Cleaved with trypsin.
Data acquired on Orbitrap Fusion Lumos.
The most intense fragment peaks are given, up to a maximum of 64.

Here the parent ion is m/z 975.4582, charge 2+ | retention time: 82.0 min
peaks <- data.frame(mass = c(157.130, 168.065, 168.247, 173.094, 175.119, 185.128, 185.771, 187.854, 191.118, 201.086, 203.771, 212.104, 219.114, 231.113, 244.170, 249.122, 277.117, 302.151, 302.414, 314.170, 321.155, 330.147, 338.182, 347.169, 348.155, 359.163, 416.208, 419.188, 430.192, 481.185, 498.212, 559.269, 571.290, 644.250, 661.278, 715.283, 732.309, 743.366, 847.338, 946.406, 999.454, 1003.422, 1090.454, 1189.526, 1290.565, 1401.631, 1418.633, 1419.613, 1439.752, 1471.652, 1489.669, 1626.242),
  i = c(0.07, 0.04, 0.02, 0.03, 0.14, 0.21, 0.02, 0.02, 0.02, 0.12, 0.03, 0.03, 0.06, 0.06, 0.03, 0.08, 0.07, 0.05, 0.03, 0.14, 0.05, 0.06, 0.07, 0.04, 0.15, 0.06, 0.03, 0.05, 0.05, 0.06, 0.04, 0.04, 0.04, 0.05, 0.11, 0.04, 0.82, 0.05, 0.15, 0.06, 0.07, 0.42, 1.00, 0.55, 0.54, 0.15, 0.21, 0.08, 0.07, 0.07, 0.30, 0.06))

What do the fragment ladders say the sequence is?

From precursor m/z 975.4582 and charge 2+, the neutral mass comes to 1948.902 Da.

y series, C-terminal residue first, counted from water plus a proton (19.018):
y1 175.119: +156.101 = R
y2 338.182: +163.063 = Y
y3 498.212: +160.030 = C(+57.02)
y4 661.278: +163.066 = Y
y5 732.309: +71.031 = A
y6 847.338: +115.029 = D
y7 946.406: +99.068 = V
y8 1003.422: +57.016 = G
y9 1090.454: +87.032 = S
y10 1189.526: +99.072 = V
y11 1290.565: +101.039 = T
y12 1418.633: +128.068 = Q
y13 1489.669: +71.036 = A
Step from the last y ion to MH+: 460.24 = residues left unassigned

b series read N-terminus first; origin at a proton (1.007):
b2 185.128: +184.121 = a gap that fits A + L/I (order open)
b3 314.170: +129.042 = E

b 314.170 plus y 1489.669 differs from the neutral mass plus two protons by 147.08 = F

From these steps alone: (184.121 Da)EFAQTVSGVDAYC(+57.02)YR.

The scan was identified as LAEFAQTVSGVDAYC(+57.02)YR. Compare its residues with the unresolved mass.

184.121 = LA (calculated 184.121)
The peptide's calculated mass is 1948.899 Da.

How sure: 99%
Labelled peaks: 175.119 y1, 338.182 y2, 498.212 y3, 661.278 y4, 732.309 y5, 847.338 y6, 946.406 y7, 1003.422 y8, 1090.454 y9, 1189.526 y10, 1290.565 y11, 1418.633 y12, 1489.669 y13, 185.128 b2, 314.170 b3, 321.155 y2-NH3, 481.185 y3-NH3, 644.250 y4-NH3, 715.283 y5-NH3, 1471.652 y13-H2O, 743.366 b7-H2O, 191.118 int FA-CO, 201.086 int AE, 219.114 int FA, 249.122 int EF-CO, 277.117 int EF, 330.147 int AEF-H2O, 347.169 int FAQ, 348.155 int AEF, 419.188 int AEFA